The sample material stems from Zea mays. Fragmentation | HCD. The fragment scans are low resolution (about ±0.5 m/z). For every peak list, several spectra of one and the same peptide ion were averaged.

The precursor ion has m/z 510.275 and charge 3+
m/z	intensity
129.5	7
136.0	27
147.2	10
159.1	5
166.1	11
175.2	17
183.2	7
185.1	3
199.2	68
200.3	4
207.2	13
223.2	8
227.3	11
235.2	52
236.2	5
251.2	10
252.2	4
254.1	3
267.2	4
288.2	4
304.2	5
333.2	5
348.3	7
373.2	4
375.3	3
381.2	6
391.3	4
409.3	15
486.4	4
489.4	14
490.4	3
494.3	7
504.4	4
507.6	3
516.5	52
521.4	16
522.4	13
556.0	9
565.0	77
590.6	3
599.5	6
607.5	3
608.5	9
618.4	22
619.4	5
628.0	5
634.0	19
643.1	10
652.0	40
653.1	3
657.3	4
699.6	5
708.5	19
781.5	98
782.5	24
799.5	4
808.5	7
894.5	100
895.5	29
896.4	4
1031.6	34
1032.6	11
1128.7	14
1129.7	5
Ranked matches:
- IISSPHLYENSLR 99%
Explained intensity: 71% | Bonds covered: 12 of 12 | Stretches of unproven order: none
Ions assigned:
immonium Y	136.0
y1	175.2
a2	199.2
b2	227.3
y2	288.2
y3	375.3
y6++	391.3
y4	489.4
y4 iso1	490.4
y8++	516.5
y9-H2O++	556.0
y9++	565.0
y10-H2O++	599.5
y10++	608.5
y5	618.4
y5 iso1	619.4
y11-H2O++	643.1
y11++	652.0
y12-H2O++	699.6
y12++	708.5
y6	781.5
y6 iso1	782.5
y7	894.5
y7 iso1	895.5
y8	1031.6
y8 iso1	1032.6
y9	1128.7
y9 iso1	1129.7